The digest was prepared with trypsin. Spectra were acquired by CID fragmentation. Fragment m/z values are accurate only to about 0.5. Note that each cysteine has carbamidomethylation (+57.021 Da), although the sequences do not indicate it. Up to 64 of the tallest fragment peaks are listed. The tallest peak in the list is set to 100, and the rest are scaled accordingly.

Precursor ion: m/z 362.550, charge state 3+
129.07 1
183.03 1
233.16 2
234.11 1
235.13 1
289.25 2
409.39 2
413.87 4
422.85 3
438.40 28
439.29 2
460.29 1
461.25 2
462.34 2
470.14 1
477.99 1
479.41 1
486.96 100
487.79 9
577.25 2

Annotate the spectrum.
y5+	577.25
y8++	438.40
y9++	486.96

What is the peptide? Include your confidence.
IPGLKPAFDK, 99%

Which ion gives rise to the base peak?
mz=486.96; ion=y9++; description=the last 9 residues (PGLKPAFDK), charge 2+

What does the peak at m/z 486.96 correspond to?
m/z 486.96 represents y9++, namely the last 9 residues (PGLKPAFDK), charge 2+.

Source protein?
Acetyl-CoA acetyltransferase (AZI87_11540, A0A162G7H5, Bdellovibrio bacteriovorus), residues 227 to 236 (not unique: other genes encoding it, 3).

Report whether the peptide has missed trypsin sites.
No missed sites.